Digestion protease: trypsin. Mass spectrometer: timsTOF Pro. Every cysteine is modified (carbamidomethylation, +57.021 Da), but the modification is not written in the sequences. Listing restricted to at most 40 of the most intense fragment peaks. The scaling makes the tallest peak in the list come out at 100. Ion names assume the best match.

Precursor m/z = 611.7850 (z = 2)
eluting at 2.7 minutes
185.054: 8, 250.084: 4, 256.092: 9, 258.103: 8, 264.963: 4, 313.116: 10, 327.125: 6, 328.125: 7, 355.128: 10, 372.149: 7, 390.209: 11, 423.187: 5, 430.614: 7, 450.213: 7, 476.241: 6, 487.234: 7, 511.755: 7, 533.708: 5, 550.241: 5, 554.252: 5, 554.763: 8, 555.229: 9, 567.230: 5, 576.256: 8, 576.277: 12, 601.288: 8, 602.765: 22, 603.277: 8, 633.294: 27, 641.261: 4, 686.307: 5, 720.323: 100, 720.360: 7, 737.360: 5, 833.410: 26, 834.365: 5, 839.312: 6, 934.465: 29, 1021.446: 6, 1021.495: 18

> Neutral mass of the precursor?
Neutral mass = 2 × (m/z − 1.00728) = 1221.555 Da.

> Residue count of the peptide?
Its length is 12 residues.

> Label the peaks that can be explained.
b2-NH3+ at 185.054, b4-H2O+ at 372.149, y3+ at 390.209, y11++ at 554.763, y5+ at 576.277, p-NH3++ at 603.277, y6+ at 633.294, b8-H2O+ at 686.307, y7+ at 720.323, y8+ at 833.410, y9+ at 934.465, y10+ at 1021.495

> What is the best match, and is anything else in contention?
NSSTLSGGESQR
Conf.: confident, 99%

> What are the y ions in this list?
y3, y5, y6, y7, y8, y9, y10 and y11.

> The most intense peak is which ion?
The peak at m/z 720.323 is the ion y7+, which here means the last 7 residues (SGGESQR), charge 1+.

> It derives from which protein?
UvrABC system protein A (SAMN05444388_105175, A0A1M7BNG6), residues 474 to 485 (shared; other genes: 1).